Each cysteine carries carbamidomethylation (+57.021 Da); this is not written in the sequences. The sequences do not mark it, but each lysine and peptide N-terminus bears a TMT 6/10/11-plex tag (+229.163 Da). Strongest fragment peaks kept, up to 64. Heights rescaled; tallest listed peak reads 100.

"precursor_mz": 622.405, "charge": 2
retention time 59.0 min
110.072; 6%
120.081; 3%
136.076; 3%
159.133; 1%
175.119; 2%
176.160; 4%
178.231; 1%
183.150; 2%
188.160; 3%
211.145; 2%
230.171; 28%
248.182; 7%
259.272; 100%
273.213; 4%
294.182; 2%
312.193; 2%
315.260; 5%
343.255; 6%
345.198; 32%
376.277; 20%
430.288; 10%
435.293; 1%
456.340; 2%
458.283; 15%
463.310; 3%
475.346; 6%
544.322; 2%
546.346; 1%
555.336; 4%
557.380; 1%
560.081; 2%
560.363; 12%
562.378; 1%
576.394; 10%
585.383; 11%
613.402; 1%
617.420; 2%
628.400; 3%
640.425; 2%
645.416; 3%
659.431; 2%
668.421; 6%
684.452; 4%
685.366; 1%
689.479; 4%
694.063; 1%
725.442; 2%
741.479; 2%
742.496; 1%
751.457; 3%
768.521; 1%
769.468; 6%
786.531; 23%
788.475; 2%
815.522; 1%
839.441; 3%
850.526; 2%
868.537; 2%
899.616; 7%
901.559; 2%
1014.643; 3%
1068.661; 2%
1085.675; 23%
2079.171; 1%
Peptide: DLPLTVK
Certainty: firm, 99%
Other contenders: none in contention
PTMs: only the fixed ones
Formula: C52[13C]8H104N10[15N]2O15
Calculated mass: 1242.7953 Da
Explained intensity: 43%
Backbone bonds with an ion: 6 of 6
Observed mass: 1242.795 Da
Peak annotations: 230.171 whole tag; 294.182 internal-PLT-18; 312.193 internal-PLT; 345.198 b1; 376.277 y1; 430.288 a2; 458.283 b2; 475.346 y2; 555.336 b3; 576.394 y3; 613.402 precursor-18^2; 640.425 a4; 668.421 b4; 689.479 y4; 751.457 b5-18; 768.521 y5-18; 769.468 b5; 786.531 y5; 850.526 b6-18; 868.537 b6; 899.616 y6

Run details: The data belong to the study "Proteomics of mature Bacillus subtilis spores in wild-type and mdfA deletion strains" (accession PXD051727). The sample was taken from Bacillus subtilis PY79. Experimental condition: strain: PY79; material: mature spores; extract: high pH reversed-phase peptide fraction; fraction: 5. Enzymatic digestion was performed using trypsin. Instrument | Orbitrap Fusion.